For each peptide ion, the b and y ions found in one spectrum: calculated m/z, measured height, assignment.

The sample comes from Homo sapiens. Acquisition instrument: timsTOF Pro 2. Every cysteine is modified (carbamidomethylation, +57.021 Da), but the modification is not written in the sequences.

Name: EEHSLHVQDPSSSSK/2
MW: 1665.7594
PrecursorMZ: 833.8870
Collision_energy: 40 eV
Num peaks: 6
483.183 70 b4
495.241 97 y5
592.294 41 y6
707.321 54 y7
733.326 100 b6
835.379 61 y8

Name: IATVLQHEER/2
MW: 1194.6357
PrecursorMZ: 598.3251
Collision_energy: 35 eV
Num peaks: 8
433.204 53 y3
570.263 52 y4
698.322 100 y5
811.406 56 y6
892.489 67 b8
910.474 59 y7
1011.522 60 y8
1082.559 68 y9

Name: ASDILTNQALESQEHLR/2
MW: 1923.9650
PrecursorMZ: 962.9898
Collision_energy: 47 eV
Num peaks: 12
387.187 31 b4
425.262 52 y3
500.271 6 b5
601.319 70 b6
682.363 61 y5
769.395 64 y6
843.421 33 b8
898.438 67 y7
914.458 100 b9
1011.522 55 y8
1082.559 43 y9
1425.708 48 y12

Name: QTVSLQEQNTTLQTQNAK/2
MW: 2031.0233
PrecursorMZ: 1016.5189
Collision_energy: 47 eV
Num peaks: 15
329.182 73 b3
416.214 32 b4
460.251 57 y4
529.298 40 b5
561.299 62 y5
657.357 96 b6
689.358 100 y6
786.399 34 b7
802.442 58 y7
903.489 73 y8
914.458 48 b8
1004.537 71 y9
1118.580 80 y10
1230.596 47 b11
1246.639 68 y11

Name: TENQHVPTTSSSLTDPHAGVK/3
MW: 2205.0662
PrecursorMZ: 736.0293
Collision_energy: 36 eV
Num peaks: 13
511.299 55 y5
591.773 100 b11++
608.352 60 y6
610.258 7 b5
709.326 58 b6
723.378 38 y7
824.426 91 y8
937.510 85 y9
952.443 50 b18++
1008.474 99 b9
1024.542 47 y10
1111.574 75 y11
1198.606 55 y12

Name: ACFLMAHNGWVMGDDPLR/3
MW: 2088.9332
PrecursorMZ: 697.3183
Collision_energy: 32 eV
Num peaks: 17
385.256 52 y3
402.189 51 y7++
492.228 42 b4
615.310 30 y5
630.296 51 y11++
644.292 11 b11++
672.331 60 y6
694.305 57 b6
698.825 100 y12++
803.372 47 y7
831.364 28 b7
902.440 36 y8
929.940 17 y16++
1002.428 33 b9
1188.508 19 b10
1259.584 17 y11
1287.576 30 b11

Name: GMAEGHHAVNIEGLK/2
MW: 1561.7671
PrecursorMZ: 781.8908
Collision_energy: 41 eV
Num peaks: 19
260.197 51 y2
317.218 40 y3
446.261 39 y4
559.345 50 y5
583.229 68 b6
673.388 100 y6
720.288 61 b7
772.456 33 y7
791.325 45 b8
843.493 30 y8
890.394 39 b9
980.552 40 y9
1004.437 34 b10
1117.521 52 b11
1117.611 21 y10
1174.633 35 y11
1246.563 36 b12
1303.585 31 b13
1416.669 6 b14

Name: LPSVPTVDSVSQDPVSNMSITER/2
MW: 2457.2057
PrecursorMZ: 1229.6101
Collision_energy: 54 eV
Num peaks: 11
304.162 37 y2
397.245 59 b4
405.209 100 y3
518.293 69 y4
605.325 23 y5
694.413 58 b7
736.366 35 y6
809.440 30 b8
937.441 55 y8
1133.562 26 y10
1325.658 27 b13

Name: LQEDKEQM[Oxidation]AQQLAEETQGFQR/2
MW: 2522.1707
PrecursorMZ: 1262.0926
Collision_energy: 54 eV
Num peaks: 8
450.246 66 y3
507.267 100 y4
736.374 59 y6
743.357 41 b6
865.416 45 y7
1018.451 38 b8
1178.580 67 y10
1529.726 6 b13

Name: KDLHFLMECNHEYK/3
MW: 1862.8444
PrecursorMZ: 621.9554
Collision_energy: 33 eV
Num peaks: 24
310.176 32 y2
321.174 45 b5++
357.213 31 b3
377.716 71 b6++
439.219 100 y3
443.236 96 b7++
494.272 43 b4
555.721 57 y8++
576.278 56 y4
612.263 45 y9++
641.341 53 b5
685.797 56 y10++
690.321 93 y5
713.324 49 b11++
754.326 42 y11++
754.425 45 b6
777.845 54 b12++
850.351 43 y6
859.377 52 b13++
868.382 87 y13++
885.465 38 b7
979.394 7 y7
1110.434 11 y8
1223.518 24 y9

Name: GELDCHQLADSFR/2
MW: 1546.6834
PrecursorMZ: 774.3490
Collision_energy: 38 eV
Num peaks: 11
415.182 28 b4
575.213 90 b5
595.283 100 y5
708.367 35 y6
836.426 46 y7
840.331 56 b7
953.415 59 b8
973.485 92 y8
1133.516 59 y9
1139.479 43 b10
1361.627 36 y11

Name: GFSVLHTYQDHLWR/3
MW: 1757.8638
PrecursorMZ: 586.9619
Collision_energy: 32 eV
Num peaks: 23
292.129 85 b3
361.198 100 y2
363.688 36 y5++
391.198 46 b4
427.717 42 y6++
474.282 24 y3
509.249 72 y7++
559.773 50 y8++
611.341 40 y4
628.302 29 y9++
641.341 30 b6
684.844 38 y10++
726.368 40 y5
734.378 32 y11++
742.388 27 b7
777.894 44 y12++
851.428 43 y13++
854.427 55 y6
905.452 75 b8
1017.490 30 y7
1118.538 44 y8
1255.597 7 y9
1368.681 22 y10